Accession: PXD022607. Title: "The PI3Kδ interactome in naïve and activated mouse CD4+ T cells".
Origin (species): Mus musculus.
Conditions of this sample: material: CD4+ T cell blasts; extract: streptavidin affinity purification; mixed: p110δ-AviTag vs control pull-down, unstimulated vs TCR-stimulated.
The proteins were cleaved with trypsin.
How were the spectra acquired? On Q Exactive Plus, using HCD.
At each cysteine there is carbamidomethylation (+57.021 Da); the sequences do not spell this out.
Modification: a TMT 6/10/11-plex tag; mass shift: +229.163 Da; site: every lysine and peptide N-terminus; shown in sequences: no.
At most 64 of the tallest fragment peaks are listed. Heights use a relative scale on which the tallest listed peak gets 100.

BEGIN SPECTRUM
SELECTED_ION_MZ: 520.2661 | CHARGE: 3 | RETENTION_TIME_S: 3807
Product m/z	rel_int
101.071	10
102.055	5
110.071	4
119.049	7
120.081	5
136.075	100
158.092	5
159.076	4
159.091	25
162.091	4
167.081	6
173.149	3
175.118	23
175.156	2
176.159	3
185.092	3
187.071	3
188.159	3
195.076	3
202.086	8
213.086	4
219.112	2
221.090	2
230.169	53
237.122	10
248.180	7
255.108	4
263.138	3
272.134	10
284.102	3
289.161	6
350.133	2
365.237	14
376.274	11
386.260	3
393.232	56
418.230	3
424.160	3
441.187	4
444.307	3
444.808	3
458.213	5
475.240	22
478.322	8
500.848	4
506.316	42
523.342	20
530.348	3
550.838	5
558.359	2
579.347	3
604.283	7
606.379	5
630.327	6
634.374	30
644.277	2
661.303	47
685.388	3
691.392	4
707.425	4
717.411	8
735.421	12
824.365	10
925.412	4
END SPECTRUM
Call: YLQTYGEWNR
Reliability: 99%
Modified residues: only the fixed ones
Elemental formula: C69[13C]4H104N17[15N]O20
Monoisotopic mass: 1557.7779 Da
Share of listed intensity explained: 76%
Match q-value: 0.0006
Species: Mus musculus
Neutral mass: 1557.776 Da
Residues the ladder does not order: none
Matched peaks: immonium Q 101.07, immonium E 102.06, immonium Y 136.08, y1-NH3 158.09, internal GE-CO 159.08, immonium W 159.09, y1 175.12, internal GE 187.07, internal YG 221.09, tag ion 230.17, y2-NH3 272.13, y2 289.16, internal YGE 350.13, a1 365.24, b1 393.23, y3-NH3 458.21, y3 475.24, a2 478.32, b2 506.32, y4 604.28, a3 606.38, b3 634.37, y5-NH3 644.28, y5 661.30, a4 707.43, b4-H2O 717.41, b4 735.42, y6 824.37, y7 925.41